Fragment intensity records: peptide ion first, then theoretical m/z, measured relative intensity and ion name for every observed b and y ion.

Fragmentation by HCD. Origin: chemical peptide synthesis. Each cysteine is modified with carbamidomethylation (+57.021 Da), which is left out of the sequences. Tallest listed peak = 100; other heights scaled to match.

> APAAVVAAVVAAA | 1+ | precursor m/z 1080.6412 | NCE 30
509.308 ... 100 = b6
651.382 ... 100 = b8
750.451 ... 76 = b9
580.345 ... 74 = b7
410.240 ... 42 = b5
849.519 ... 26 = b10
311.171 ... 15 = b4
169.097 ... 9 = b2
920.556 ... 8 = b11
240.134 ... 5 = b3

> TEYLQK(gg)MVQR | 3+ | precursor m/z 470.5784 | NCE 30
533.286 ... 100 = y4
231.098 ... 75 = b2
402.246 ... 70 = y3
775.424 ... 50 = y5
175.119 ... 46 = y1
903.483 ... 45 = y6
303.178 ... 39 = y2
590.319 ... 27 = y8^2
394.161 ... 26 = b3
508.787 ... 17 = y7^2
452.245 ... 15 = y6^2
388.216 ... 12 = y5^2
507.245 ... 9 = b4
1016.567 ... 9 = y7
877.441 ... 6 = b6

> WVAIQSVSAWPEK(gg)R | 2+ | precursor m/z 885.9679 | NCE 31
987.501 ... 100 = y7
643.352 ... 92 = y4
357.192 ... 76 = b3
1173.601 ... 68 = y9
1301.660 ... 56 = y10
829.432 ... 53 = y5
286.155 ... 48 = b2
900.469 ... 31 = y6
1086.569 ... 28 = y8
1485.781 ... 21 = y12
1414.744 ... 17 = y11
417.257 ... 15 = y2
470.276 ... 14 = b4
175.119 ... 9 = y1
598.335 ... 7 = b5
546.299 ... 5 = y3
685.367 ... 4 = b6
707.875 ... 3 = y11^2
743.394 ... 3 = y12^2
784.435 ... 3 = b7

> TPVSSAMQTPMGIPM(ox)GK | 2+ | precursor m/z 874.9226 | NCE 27
448.222 ... 100 = y4
846.421 ... 39 = y8
1301.623 ... 26 = b13
947.469 ... 22 = y9
903.424 ... 19 = b9
1206.568 ... 14 = y11
802.376 ... 13 = b8
298.176 ... 11 = b3
543.277 ... 10 = b6
1075.527 ... 9 = y10
1451.669 ... 9 = y14
1277.605 ... 8 = y12
618.328 ... 7 = y6
674.318 ... 7 = b7
199.108 ... 6 = b2
204.134 ... 5 = y2
385.208 ... 5 = b4
824.399 ... 5 = y16^2
1188.539 ... 5 = b12
1364.637 ... 5 = y13
472.240 ... 4 = b5
775.872 ... 2 = y15^2
147.113 ... 1 = y1
351.170 ... 1 = y3

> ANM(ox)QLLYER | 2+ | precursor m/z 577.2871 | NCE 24
484.747 ... 100 = y7^2
467.225 ... 97 = y3
580.309 ... 97 = y4
821.452 ... 61 = y6
693.393 ... 58 = y5
541.769 ... 35 = y8^2
304.162 ... 30 = y2
968.487 ... 29 = y7
574.265 ... 24 = b5
333.123 ... 22 = b3
186.087 ... 19 = b2
461.181 ... 15 = b4
175.119 ... 14 = y1
687.349 ... 14 = b6
850.413 ... 5 = b7
979.455 ... 2 = b8
411.229 ... 1 = y6^2

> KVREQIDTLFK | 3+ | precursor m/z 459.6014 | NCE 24
624.851 ... 100 = y10^2
542.311 ... 40 = b9^2
147.113 ... 27 = y1
623.340 ... 23 = y5
575.317 ... 20 = y9^2
615.846 ... 20 = b10^2
294.181 ... 13 = y2
435.246 ... 13 = b7^2
508.313 ... 13 = y4
485.769 ... 10 = b8^2
754.457 ... 10 = b6
377.732 ... 7 = b6^2
641.373 ... 7 = b5
736.424 ... 7 = y6
1083.616 ... 3 = b9